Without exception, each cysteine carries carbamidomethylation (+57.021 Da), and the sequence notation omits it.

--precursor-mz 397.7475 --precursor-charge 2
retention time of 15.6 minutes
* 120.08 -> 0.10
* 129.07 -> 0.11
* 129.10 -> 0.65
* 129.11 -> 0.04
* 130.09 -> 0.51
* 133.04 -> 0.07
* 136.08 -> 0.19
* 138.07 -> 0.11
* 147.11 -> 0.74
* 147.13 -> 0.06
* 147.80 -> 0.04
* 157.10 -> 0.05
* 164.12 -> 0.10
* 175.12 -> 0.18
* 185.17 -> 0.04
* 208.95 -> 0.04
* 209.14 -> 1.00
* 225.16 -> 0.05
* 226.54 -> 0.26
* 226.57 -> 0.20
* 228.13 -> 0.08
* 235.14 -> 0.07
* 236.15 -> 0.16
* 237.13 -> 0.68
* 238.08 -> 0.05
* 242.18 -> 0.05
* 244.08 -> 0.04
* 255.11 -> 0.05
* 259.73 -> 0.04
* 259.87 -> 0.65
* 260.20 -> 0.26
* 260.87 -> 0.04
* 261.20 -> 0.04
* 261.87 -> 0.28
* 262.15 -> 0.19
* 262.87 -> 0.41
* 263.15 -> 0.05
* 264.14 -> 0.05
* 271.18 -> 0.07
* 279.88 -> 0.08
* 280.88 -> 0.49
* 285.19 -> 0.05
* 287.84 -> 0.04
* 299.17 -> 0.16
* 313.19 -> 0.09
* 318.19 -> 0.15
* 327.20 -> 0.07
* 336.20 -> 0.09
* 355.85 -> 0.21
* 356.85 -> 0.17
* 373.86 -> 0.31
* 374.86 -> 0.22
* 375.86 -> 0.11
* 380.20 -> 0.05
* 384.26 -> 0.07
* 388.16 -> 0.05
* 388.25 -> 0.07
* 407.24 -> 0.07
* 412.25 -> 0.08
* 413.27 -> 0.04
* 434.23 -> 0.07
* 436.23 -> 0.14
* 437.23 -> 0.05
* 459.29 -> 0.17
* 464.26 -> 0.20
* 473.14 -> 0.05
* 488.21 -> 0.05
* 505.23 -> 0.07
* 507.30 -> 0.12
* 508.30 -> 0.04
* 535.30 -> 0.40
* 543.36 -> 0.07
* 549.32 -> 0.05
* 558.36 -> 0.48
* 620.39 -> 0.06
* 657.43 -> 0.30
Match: HVVAGALK, probability 99%
Modified residues: none | Theoretical neutral mass: 793.4810 Da | Precursor error: -0.7 ppm | Explained intensity: 51% | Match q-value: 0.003 | Species: Fervidobacterium changbaicum
Peak assignments:
int(AG) 129.07
y1-H2O 129.10
y1-NH3 130.09
y1 147.11
a2 209.14
int(VAG) 228.13
b2 237.13
y2-H2O 242.18
y2 260.20
int(VAGA) 299.17
int(AGAL) 313.19
b3-H2O 318.19
int(VVAG) 327.20
b3 336.20
y4 388.25
b4 407.24
y5 459.29
b5 464.26
a6 507.30
b6 535.30
y6 558.36
y7 657.43

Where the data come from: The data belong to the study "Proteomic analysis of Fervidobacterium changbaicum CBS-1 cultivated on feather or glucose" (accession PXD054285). Sample species: Fervidobacterium changbaicum. Digestion of the proteins employed trypsin. The peptides were measured on Orbitrap Exploris 480.